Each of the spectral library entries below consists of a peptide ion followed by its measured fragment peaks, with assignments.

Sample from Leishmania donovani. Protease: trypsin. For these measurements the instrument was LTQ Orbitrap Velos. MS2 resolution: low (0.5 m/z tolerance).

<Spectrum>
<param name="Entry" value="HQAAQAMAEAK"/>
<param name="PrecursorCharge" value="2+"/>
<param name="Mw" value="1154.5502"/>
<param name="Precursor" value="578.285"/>
<moz>169.12 218.07 221.12 226.07 234.16 248.19 249.11 266.14 302.11 319.11 329.21 337.17 408.38 418.26 440.28 453.25 477.26 536.26 551.47 606.35 607.23 620.26 638.20 697.40 706.28 731.37 738.30 739.32 783.30 802.41 819.37 820.47 890.42 903.54 906.53 938.48 992.61 1001.41 1009.58 1018.39</moz>
<I>45 112 87 58 135 100 275 385 76 153 85 95 73 98 65 135 113 95 55 61 115 94 55 43 45 45 46 63 55 396 284 64 999 102 87 245 76 75 96 385</I>
<assignment>"" "y2" "" "" "" "b2-H2O" "b2-NH3" "b2" "" "b3-H2O" "y3-H2O" "b3" "b4" "y4" "" "" "" "b5" "" "" "b6" "y6" "" "" "" "y7-NH3" "b7" "" "" "y8-NH3" "y8" "y8 isotope" "y9" "" "" "b9" "" "y10-NH3" "b10" "y10"</assignment>
</Spectrum>
Reliability: 0.99

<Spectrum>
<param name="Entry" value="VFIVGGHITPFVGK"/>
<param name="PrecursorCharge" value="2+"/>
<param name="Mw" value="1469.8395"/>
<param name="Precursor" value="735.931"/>
<moz>219.14 244.98 247.12 315.20 360.23 417.27 431.30 450.22 466.22 547.26 556.57 587.32 594.29 612.96 639.46 648.42 665.37 682.41 710.40 761.49 778.47 783.42 823.50 880.58 898.53 899.73 906.72 908.53 924.54 955.52 994.61 1006.64 1012.54 1021.52 1111.64 1168.62 1224.74 1267.74 1277.67 1324.74</moz>
<I>159 93 259 92 208 120 143 88 182 638 89 90 111 122 95 540 162 93 142 298 96 93 410 187 409 192 163 100 323 413 111 101 999 153 516 114 159 376 119 165</I>
<assignment>"a2" "" "b2" "" "b3" "" "a4" "y4" "" "y5" "y11^2+" "" "" "y12^2+" "" "y6" "" "a7" "b7" "y7" "" "" "b8" "y8-H2O" "y8" "" "" "" "b9" "y9" "y10-H2O" "" "y10" "b10" "y11" "b11" "y12" "b12" "" "b13"</assignment>
</Spectrum>
Reliability: 0.99